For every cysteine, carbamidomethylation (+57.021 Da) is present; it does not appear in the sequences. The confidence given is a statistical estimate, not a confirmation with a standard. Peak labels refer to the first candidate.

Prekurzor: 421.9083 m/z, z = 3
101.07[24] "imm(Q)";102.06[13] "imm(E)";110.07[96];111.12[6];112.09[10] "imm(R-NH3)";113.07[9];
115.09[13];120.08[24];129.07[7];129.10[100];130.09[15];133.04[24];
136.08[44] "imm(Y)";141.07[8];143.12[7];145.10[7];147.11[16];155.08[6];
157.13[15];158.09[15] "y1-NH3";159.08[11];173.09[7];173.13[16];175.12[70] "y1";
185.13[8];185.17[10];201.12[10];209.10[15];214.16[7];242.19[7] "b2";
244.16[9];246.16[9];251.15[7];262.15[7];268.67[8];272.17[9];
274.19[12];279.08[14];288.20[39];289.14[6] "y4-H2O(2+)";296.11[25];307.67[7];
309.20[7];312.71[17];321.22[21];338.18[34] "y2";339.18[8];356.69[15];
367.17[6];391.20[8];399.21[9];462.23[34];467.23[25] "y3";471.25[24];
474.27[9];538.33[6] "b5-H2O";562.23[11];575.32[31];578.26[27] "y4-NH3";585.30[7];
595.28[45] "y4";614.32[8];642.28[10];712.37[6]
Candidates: {"KIKDAIQEYR": "very strong, 99%"}
Molecular formula: C56H94N16O17
Monoisotopic mass: 1262.6983 Da
Error: +3.8 ppm
Apparently also in the isolation window: CYTGAHLASER (3+), giving 391.20 (y3); 462.23 (y4); 575.32 (y5); 712.37 (y6)

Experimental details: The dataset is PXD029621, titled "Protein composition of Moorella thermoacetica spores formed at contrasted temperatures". Species sampled: Moorella thermoacetica ATCC 39073. Sample details: strain: ATCC 39073; material: spores; treatment: sporulation at 55 °C; medium: meat liver agar; extract: total spore protein extract. Protease for the digest: trypsin. Mass spectrometer: Exactive Plus. Fragmentation method: HCD.